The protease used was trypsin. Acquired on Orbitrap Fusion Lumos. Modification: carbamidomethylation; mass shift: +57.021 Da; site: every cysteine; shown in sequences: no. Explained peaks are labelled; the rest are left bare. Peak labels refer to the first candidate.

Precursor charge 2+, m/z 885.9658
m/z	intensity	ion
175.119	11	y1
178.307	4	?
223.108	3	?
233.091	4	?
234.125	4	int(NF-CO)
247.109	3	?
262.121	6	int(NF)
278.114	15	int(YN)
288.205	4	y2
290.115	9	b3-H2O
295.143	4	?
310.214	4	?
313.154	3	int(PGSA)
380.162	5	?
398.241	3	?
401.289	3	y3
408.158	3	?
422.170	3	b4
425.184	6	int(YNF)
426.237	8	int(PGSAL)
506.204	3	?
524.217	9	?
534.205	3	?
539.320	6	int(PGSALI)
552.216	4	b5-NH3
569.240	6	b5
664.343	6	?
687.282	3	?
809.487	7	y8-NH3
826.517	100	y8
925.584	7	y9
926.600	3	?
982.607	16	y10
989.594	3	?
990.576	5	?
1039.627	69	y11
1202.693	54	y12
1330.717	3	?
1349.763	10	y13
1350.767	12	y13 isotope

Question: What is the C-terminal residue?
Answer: R = arginine.

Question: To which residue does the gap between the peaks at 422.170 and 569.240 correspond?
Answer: The step is 147.070; phenylalanine (F) has residue mass 147.068 and matches it.

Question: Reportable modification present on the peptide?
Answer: No modifications to list.

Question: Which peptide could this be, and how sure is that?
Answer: GSYNFYGGVPGSALILR, very strong, 99%

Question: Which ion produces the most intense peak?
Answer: The annotation at m/z 826.517 is y8, which stands for the last 8 residues (PGSALILR), charge 1+.

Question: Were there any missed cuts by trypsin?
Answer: No missed sites.